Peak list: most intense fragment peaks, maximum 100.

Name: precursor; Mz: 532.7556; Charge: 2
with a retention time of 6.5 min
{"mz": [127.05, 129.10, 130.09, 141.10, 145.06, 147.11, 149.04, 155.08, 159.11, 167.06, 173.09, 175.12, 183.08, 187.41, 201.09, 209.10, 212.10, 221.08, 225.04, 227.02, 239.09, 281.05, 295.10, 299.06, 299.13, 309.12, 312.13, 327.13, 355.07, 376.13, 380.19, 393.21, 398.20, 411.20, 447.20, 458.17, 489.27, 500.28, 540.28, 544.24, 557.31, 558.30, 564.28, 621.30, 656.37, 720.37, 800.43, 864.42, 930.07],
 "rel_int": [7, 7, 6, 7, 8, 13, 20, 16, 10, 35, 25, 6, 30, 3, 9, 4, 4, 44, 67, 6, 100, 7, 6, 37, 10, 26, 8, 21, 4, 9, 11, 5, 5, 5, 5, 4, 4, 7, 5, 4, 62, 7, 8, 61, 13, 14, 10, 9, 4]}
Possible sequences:
- EAGSVGGNM[Oxidation]VK [0.99]
Mods: oxidation on M9 | Chemical formula: C42H73N13O17S | Monoisotopic mass: 1063.4968 Da | Share of listed intensity explained: 38% | Backbone bonds with an ion: 5 of 10 | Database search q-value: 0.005 | Precursor neutral mass: 1063.497 Da | Residues whose order the peaks leave open: E1-A2, G3-S4, G7-V10
Fragment ions:
* 129.10 = y1-H2O
* 130.09 = y1-NH3
* 147.11 = y1
* 173.09 = a2
* 183.08 = b2-H2O
* 201.09 = b2
* 327.13 = b4-H2O
* 376.13 = internal GGNM[Oxidation]
* 500.28 = y5-CH4SO
* 557.31 = y6-CH4SO
* 564.28 = y5
* 621.30 = y6
* 656.37 = y7-CH4SO
* 720.37 = y7
* 800.43 = y9-CH4SO
* 864.42 = y9

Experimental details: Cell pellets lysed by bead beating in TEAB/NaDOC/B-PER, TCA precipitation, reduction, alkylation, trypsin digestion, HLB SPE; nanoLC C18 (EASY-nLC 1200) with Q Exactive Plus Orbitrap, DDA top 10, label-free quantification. Experimental condition: organism: Clostridium kluyveri-dominated enrichment culture; material: cell pellet; medium: mineral medium. The protease here was trypsin. Fragmentation = HCD.